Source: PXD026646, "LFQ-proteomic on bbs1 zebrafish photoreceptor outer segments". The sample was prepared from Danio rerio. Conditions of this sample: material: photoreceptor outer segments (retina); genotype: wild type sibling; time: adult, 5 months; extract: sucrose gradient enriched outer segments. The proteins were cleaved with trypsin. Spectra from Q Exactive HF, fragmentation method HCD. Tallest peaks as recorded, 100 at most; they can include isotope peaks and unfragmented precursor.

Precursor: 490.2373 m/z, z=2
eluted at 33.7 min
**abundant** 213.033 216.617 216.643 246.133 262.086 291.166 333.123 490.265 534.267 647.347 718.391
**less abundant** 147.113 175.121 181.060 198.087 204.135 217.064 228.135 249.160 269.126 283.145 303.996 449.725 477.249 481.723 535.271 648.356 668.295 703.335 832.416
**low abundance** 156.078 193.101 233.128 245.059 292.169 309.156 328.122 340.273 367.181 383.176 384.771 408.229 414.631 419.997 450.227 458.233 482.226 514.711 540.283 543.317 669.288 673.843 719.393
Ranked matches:
- M[Oxidation]NAIGWSGK - confident
Error: +0.8 ppm
Intensity explained: 44%
Bonds covered: 7 of 8
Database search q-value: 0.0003
Protein: Metaxin-2 (mtx2, Q6WFZ4)
Location: 169-177
Organism: Danio rerio
Precursor neutral mass: 978.460 Da
Ion assignments: 147.113 = y1 | 204.135 = y2 | 291.166 = y3 | 477.249 = y4 | 534.267 = y5 | 647.347 = y6 | 718.391 = y7 | 262.086 = b2 | 333.123 = b3 | 198.087 = b2-CH4SO | 245.059 = b2-NH3 | 269.126 = b3-CH4SO | 481.723 = p-NH3^2+ | 292.169 = y3 M+1 | 482.226 = p-NH3^2+ M+1 | 535.271 = y5 M+1 | 648.356 = y6 M+1 | 719.393 = y7 M+1